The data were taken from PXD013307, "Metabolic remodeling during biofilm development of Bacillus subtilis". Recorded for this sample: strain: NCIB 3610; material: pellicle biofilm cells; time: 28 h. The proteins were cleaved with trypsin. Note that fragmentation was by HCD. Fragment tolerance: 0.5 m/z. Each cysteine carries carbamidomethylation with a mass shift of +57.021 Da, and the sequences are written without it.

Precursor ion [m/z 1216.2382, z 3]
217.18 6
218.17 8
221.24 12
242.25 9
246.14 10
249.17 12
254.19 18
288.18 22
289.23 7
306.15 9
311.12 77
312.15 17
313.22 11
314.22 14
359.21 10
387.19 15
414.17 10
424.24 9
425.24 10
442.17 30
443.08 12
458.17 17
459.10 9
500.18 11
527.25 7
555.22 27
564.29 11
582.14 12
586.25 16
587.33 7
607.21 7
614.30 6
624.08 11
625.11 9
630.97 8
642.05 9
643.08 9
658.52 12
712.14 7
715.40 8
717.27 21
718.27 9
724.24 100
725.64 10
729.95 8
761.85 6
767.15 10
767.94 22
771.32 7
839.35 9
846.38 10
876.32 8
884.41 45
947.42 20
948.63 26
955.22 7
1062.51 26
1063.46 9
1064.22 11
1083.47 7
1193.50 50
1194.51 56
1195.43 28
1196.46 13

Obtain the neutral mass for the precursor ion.
The calculation (m/z − 1.00728) × 3 returns 3645.693 Da.

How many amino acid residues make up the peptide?
A total of 32 residues.

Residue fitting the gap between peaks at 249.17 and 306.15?
It works out to 56.98, which fits glycine (G) (residue mass 57.02).

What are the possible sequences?
TFGFEQEDEELPVNMISFSPGVMDTEMQAVIR
Estimated confidence: 90%
Other candidates: none

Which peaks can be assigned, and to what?
* 249.17 = b2
* 288.18 = y2
* 306.15 = b3
* 359.21 = y6^2
* 387.19 = y3
* 458.17 = y4
* 582.14 = b5
* 586.25 = y5
* 587.33 = y5 isotope
* 717.27 = y6
* 718.27 = y6 isotope
* 724.24 = y13^2
* 839.35 = b7
* 846.38 = y7
* 884.41 = y16^2
* 947.42 = y8
* 1062.51 = y9
* 1083.47 = b9
* 1193.50 = y10
* 1194.51 = b10-H2O
* 1195.43 = b10-H2O isotope

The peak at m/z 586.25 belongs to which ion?
Ion: y5. m/z: 586.25. Corresponds to the last 5 residues (QAVIR), charge 1+.

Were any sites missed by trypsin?
The peptide contains none.

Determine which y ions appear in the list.
y2, y3, y4, y5, y6, y7, y8, y9, y10, y13 and y16.

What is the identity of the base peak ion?
m/z 724.24 is y13^2: the last 13 residues (PGVMDTEMQAVIR), charge 2+.